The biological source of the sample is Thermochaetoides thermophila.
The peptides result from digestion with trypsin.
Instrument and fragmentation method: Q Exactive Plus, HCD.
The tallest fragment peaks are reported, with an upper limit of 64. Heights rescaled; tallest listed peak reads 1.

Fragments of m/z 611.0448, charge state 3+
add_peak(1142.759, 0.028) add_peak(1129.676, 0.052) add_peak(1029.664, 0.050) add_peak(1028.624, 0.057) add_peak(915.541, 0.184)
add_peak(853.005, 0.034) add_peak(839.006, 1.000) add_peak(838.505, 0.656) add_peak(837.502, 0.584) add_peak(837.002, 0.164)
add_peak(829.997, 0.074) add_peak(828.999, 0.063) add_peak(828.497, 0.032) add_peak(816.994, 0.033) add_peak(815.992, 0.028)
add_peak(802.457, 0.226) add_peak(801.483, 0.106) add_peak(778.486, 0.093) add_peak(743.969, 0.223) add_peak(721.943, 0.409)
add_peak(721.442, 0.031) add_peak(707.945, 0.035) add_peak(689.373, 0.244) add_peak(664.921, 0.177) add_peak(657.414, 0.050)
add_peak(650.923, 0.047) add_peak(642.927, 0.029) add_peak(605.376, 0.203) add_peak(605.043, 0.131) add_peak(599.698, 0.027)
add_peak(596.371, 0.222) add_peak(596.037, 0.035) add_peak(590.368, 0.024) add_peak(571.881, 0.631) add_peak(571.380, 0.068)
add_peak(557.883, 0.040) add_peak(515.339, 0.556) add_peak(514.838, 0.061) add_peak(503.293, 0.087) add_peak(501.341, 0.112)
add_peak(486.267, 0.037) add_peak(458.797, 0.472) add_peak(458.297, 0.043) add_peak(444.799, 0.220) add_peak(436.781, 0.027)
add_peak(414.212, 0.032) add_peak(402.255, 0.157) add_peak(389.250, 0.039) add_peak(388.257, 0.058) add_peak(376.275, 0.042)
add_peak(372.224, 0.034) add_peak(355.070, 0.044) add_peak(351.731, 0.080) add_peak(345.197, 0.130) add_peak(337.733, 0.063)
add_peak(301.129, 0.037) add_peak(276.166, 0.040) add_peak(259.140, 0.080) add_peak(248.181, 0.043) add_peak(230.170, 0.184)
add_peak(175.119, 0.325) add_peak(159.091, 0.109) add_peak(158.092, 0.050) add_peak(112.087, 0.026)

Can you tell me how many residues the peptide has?
Length: 11 residues.

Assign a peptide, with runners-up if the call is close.
(tmt)-DK(tmt)TLIIWNLTR
Match probability: 0.99

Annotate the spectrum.
- b6(2+), 571.881
- b5(2+), 515.339
- b4(2+), 458.797
- b8(2+), 721.943
- y1, 175.119
- y5, 689.373
- y6, 802.457
- y10(2+), 743.969
- parent-18(3+)+i, 605.376
- cleaved tag, 230.170
- y7, 915.541
- b7(2+), 664.921
- b3(2+), 402.255
- parent-18(3+), 605.043
- b1, 345.197
- W immonium, 159.091
- b9(2+), 778.486
- y4, 503.293
- y2-17, 259.140
- b2(2+), 351.731
- y8, 1028.624
- y9, 1129.676
- y1-17, 158.092
- b5, 1029.664
- y2, 276.166
- y3, 389.250
- y4-17, 486.267
- internal-WN, 301.129
- y3-17, 372.224
- internal-IWN, 414.212
- b6, 1142.759
- R-17 immonium, 112.087

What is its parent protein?
Putative guanine nucleotide-binding protein (CTHT_0047160, G0S9U0, Chaetomium thermophilum), residues 37 to 47.

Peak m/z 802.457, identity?
m/z 802.457: y6, the last 6 residues (IWNLTR), charge 1+.